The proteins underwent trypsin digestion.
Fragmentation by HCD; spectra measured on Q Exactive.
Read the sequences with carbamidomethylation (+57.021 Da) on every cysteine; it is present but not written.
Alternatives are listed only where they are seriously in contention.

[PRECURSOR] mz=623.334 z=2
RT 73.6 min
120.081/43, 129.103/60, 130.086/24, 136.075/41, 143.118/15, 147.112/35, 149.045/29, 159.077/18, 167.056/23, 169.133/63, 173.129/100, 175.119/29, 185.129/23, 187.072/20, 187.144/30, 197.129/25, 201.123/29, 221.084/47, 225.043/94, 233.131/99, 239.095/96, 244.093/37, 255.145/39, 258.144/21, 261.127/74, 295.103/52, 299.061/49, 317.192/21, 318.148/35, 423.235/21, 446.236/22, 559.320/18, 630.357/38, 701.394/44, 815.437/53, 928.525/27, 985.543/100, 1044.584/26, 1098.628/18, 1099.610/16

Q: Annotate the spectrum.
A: y1 (175.119); b2-CH4SO (197.129); a2 (233.131); b2 (261.127); y3 (317.192); b3 (318.148); y4 (446.236); y5 (559.320); y6 (630.357); y7 (701.394); y8 (815.437); y9 (928.525); y10 (985.543); y11 (1098.628)

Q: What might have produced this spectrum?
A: M(ox)LGLNAAIEAAR
Confidence in the match: 99%

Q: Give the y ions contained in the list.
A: y1, y3, y4, y5, y6, y7, y8, y9, y10 and y11.

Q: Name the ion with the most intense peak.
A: Identity of m/z 985.543: y10 - the last 10 residues (GLNAAIEAAR), charge 1+.